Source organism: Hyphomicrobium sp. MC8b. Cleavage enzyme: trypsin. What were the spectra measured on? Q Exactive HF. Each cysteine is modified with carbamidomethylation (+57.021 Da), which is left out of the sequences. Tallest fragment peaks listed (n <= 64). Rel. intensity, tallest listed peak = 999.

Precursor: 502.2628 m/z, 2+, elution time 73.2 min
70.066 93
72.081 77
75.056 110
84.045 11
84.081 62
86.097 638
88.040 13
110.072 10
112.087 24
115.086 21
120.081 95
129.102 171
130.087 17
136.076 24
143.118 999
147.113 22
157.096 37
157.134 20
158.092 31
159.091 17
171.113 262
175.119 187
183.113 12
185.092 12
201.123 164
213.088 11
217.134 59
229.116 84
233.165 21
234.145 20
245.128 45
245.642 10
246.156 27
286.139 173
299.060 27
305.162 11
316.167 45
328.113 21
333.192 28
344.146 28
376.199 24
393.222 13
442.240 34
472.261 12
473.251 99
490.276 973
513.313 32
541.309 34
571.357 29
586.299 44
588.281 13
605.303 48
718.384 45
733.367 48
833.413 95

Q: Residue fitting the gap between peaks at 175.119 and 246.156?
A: The gap is 71.037, which matches alanine (A), residue mass 71.037.

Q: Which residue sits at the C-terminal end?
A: Arginine, symbol R.

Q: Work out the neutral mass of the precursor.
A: 1002.511 Da, from (m/z − 1.00728) × 2.

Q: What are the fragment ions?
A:
70.07,imm P
86.10,imm L/I
88.04,imm D
112.09,imm R-NH3
120.08,imm F
143.12,a2
158.09,y1-NH3
171.11,b2
175.12,y1
185.09,internal DP-CO
201.12,internal ID-CO
213.09,internal DP
217.13,internal PF-CO
229.12,internal ID
245.13,internal PF
245.64,y4++
246.16,y2
286.14,b3
316.17,internal PFA
344.15,internal DLD
376.20,y3-NH3
393.22,y3
473.25,y4-NH3
490.28,y4
588.28,y5-NH3
605.30,y5
718.38,y6
833.41,y7

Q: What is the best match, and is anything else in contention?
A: GIDLDPFAR 99%